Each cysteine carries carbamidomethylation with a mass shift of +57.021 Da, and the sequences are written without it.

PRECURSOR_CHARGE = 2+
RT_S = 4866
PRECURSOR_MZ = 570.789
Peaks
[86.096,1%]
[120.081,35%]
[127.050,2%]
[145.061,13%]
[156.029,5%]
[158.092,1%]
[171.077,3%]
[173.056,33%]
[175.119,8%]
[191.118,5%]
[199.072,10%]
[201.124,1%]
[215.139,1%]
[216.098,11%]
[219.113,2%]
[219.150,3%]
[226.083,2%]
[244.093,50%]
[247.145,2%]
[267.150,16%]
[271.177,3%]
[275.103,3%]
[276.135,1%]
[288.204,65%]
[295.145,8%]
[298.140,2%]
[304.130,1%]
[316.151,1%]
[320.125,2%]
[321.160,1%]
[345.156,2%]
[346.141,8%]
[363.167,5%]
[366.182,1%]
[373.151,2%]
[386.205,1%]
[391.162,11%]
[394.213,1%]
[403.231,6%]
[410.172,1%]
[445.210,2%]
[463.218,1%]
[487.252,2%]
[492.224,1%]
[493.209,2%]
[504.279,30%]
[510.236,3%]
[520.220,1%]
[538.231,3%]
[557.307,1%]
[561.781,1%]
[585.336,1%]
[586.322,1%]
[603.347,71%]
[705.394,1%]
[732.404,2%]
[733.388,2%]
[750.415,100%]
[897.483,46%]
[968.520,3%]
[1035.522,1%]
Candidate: DGAFFVTDLR 0.99
PTMs: none; Molecular formula: C52H77N13O16; Calculated mass: 1139.5611 Da; Explained intensity: 92%; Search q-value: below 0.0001; From protein: Zeaxanthin epoxidase, chloroplastic (KIW84_042651, A0A9D4XFT2); Organism: Pisum sativum; Precursor neutral mass: 1139.563 Da; Order not fixed by the main ion series: D1-G2
Ions assigned:
750.42 → y6
603.35 → y5
288.20 → y2
244.09 → b3
897.48 → y7
120.08 → immonium F
173.06 → b2
504.28 → y4
267.15 → int(FF-CO)
145.06 → a2
216.10 → a3
391.16 → b4
175.12 → y1
295.15 → int(FF)
403.23 → y3
363.17 → a4
191.12 → int(AF-CO)
538.23 → b5
219.15 → int(FV-CO)
510.24 → a5
968.52 → y8
271.18 → y2-NH3
487.25 → y4-NH3
373.15 → b4-H2O
226.08 → b3-H2O
247.15 → int(FV)
733.39 → y6-NH3
219.11 → int(AF)
732.40 → y6-H2O
298.14 → int(VTD-H2O)
276.14 → int(GAF)
520.22 → b5-H2O
86.10 → immonium L/I
585.34 → y5-H2O
201.12 → int(VT)
386.21 → y3-NH3
366.18 → int(AFF)
463.22 → int(FVTD)
394.21 → int(FFV)
586.32 → y5-NH3
158.09 → y1-NH3
561.78 → p-H2O++
316.15 → int(VTD)

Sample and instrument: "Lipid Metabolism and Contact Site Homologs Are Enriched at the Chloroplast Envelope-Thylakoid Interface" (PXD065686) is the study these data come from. Taxonomy: Lathyrus oleraceus. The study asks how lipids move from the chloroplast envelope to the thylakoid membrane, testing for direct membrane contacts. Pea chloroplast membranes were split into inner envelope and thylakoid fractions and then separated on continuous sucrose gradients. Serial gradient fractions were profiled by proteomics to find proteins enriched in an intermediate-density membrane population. Conditions of this sample: material: chloroplast membrane fraction; extract: sucrose gradient membrane fraction, in-gel tryptic digest. The proteins had been digested by trypsin. Acquired on Orbitrap Eclipse.